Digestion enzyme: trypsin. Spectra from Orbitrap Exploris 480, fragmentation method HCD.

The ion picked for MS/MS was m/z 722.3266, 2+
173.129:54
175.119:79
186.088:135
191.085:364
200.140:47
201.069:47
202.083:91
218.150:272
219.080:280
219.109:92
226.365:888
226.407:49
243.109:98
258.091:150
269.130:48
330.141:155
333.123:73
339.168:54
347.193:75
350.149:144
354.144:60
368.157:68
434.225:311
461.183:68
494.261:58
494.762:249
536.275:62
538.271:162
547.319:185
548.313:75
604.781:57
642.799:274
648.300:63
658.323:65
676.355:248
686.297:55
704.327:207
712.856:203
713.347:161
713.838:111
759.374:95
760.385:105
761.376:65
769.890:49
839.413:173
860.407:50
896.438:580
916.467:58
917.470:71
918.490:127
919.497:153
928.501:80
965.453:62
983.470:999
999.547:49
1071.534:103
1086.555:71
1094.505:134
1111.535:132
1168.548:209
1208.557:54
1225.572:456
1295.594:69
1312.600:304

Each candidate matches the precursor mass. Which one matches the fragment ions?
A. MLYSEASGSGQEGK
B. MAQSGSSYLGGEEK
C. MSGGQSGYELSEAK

C
For the b and y ions, the match counts are 1 for A, 1 for B and 14 for C.

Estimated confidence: 0.99
Annotation:
| m/z | ion |
|---|---|
| 218.150 | y2 |
| 347.193 | y3 |
| 434.225 | y4 |
| 676.355 | y6 |
| 839.413 | y7 |
| 896.438 | y8 |
| 983.470 | y9 |
| 1111.535 | y10 |
| 1168.548 | y11 |
| 1225.572 | y12 |
| 1312.600 | y13 |
| 219.080 | b2 |
| 333.123 | b4 |
| 461.183 | b5 |
| 200.140 | y2-H2O |
| 965.453 | y9-H2O |
| 1094.505 | y10-NH3 |
| 1208.557 | y12-NH3 |
| 604.781 | y12-NH3 2+ |
| 1295.594 | y13-NH3 |
| 648.300 | y13-NH3 2+ |
| 201.069 | b2-H2O |
| 258.091 | b3-H2O |
| 191.085 | a2 |
| 186.088 | int(GQ) |
| 202.083 | int(SGG) |
| 243.109 | int(GGQ) |
| 330.141 | int(SGGQ) |